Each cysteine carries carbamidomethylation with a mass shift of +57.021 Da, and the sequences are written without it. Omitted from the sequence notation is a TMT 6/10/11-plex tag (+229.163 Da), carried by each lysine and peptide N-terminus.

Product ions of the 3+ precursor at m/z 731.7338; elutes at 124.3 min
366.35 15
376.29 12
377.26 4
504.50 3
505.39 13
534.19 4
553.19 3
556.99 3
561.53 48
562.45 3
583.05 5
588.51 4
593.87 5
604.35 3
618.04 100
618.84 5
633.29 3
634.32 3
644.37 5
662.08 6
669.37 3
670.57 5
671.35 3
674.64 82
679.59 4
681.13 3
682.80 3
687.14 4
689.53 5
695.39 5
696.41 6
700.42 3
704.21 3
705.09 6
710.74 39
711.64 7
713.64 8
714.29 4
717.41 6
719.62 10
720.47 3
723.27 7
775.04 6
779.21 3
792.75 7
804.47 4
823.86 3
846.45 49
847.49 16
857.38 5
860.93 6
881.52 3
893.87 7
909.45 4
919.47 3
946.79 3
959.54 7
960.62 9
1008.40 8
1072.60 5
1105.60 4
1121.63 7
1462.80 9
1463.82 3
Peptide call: VEQM(+15.99)FQILLDPEEK
Reliability: confident
PTMs: oxidation on M4
Molecular formula: C93[13C]8H163N19[15N]2O30S
Share of listed intensity explained: 61%
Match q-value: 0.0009
From protein: Protein unc-45 homolog A (UNC45A, Q9H3U1)
Position in protein: 153-166
Observed mass: 2192.180 Da
Order not fixed by the main ion series: V1-Q3, M4-Q6, P11-E12
Marked peaks:
mz,ion
366.35,y4++
376.29,y1
377.26,y1 13C
505.39,y2
561.53,b7++
618.04,b8++
674.64,b9++
804.47,y11++
846.45,y5
847.49,y5 13C
909.45,b13++
959.54,y6
1008.40,b6
1072.60,y7
1121.63,b7
1462.80,b10
1463.82,b10 13C

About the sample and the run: Taxonomy: Homo sapiens. Conditions of this sample: fraction: 2. Proteins were subjected to digestion with trypsin. Recorded with CID fragmentation (instrument: Orbitrap Fusion Lumos). Fragment tolerance: 0.5 m/z.